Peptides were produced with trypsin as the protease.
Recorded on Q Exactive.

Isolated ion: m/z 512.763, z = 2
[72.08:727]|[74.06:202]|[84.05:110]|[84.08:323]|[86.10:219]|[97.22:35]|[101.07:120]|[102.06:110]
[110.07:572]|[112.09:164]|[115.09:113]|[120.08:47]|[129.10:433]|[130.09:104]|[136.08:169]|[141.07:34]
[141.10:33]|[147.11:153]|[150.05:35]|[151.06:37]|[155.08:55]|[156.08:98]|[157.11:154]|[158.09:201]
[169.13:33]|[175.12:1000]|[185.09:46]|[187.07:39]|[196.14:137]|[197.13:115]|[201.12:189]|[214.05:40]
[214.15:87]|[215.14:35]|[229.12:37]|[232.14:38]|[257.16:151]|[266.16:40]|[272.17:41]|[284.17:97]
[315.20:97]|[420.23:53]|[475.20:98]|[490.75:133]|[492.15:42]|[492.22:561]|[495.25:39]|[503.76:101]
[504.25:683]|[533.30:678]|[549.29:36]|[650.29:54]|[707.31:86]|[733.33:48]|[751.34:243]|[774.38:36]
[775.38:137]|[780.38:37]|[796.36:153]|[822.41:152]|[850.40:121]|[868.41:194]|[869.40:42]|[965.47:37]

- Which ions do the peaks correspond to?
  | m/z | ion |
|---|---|
| 72.08 | imm(V) |
| 74.06 | imm(T) |
| 112.09 | imm(R-NH3) |
| 136.08 | imm(Y) |
| 157.11 | y1-H2O |
| 158.09 | y1-NH3 |
| 175.12 | y1 |
| 187.07 | internal DA |
| 201.12 | internal TV |
| 257.16 | y2-NH3 |
| 475.20 | b4-NH3 |
| 492.22 | b4 |
| 503.76 | prec-H2O++ |
| 504.25 | prec-NH3++ |
| 533.30 | y5 |
| 650.29 | b6 |
| 733.33 | b7-H2O |
| 751.34 | b7 |
| 822.41 | a8 |
| 850.40 | b8 |
| 868.41 | y8 |

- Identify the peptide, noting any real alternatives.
  RGYDASTVR
Probability correct: 99%

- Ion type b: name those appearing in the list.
  b4, b6, b7 and b8.

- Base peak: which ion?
  The peak at m/z 175.12 comes from y1, that is, the last residue (R), charge 1+.

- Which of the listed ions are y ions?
  y1, y5 and y8.